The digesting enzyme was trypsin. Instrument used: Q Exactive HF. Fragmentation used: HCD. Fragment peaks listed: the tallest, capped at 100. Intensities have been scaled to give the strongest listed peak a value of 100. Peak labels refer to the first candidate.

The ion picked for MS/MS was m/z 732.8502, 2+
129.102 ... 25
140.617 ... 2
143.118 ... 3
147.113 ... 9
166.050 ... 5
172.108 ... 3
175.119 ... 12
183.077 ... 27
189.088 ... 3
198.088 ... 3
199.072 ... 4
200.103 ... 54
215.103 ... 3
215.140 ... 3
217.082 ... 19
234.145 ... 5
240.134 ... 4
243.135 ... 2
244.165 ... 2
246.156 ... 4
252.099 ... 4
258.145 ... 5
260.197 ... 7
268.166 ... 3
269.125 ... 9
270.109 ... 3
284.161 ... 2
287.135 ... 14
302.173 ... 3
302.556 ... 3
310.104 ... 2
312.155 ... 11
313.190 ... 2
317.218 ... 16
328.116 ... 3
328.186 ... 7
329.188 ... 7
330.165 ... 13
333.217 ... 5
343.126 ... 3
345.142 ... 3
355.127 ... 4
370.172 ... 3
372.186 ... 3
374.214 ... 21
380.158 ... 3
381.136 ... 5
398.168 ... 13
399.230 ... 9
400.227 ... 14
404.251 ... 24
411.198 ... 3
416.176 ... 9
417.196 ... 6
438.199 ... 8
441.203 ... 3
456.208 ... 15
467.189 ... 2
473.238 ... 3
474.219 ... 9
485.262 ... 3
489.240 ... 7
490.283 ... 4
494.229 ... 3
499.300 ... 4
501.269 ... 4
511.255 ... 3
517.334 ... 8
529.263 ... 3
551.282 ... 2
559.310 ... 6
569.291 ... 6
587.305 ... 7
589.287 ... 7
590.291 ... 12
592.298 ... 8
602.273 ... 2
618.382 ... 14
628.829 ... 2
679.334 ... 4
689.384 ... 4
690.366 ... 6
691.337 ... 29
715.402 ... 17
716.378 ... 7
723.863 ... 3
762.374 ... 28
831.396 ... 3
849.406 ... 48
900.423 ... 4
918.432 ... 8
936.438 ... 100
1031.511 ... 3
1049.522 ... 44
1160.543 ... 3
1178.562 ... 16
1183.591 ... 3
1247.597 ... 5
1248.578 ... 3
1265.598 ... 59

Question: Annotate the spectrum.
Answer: {"175.119": "y1+ +R", "246.156": "y2+ +A", "374.214": "y3+ +Q", "489.240": "y4+ +D", "590.291": "y5+ +T", "691.337": "y6+ +T", "762.374": "y7+ +A", "849.406": "y8+ +S", "936.438": "y9+ +S", "1049.522": "y10+ +L", "1178.562": "y11+ +E", "1265.598": "y12+ +S", "200.103": "b2+ +AQ", "287.135": "b3+ +S", "416.176": "b4+ +E", "529.263": "b5+ +L", "831.396": "y8-H2O+", "918.432": "y9-H2O+", "1031.511": "y10-H2O+", "1247.597": "y12-H2O+", "1248.578": "y12-NH3+", "183.077": "b2-NH3+", "269.125": "b3-H2O+", "270.109": "b3-NH3+", "398.168": "b4-H2O+", "511.255": "b5-H2O+", "172.108": "a2+", "501.269": "a5+", "189.088": "int(SE-CO)", "199.072": "int(SE-H2O)", "215.140": "int(EL-CO)", "217.082": "int(SE)", "243.135": "int(EL)", "312.155": "int(SEL-H2O)", "330.165": "int(SEL)", "345.142": "int(QSE)", "417.196": "int(SELS)"}

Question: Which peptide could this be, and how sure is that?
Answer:
1) AQSELSSATTDQAR (prob. 99%)

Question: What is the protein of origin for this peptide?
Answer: Ubiquitin-protein ligase E3C (GEV33_012392, A0A8J6L867), residues 1427 to 1440.

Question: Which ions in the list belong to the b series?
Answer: b2, b3, b4 and b5.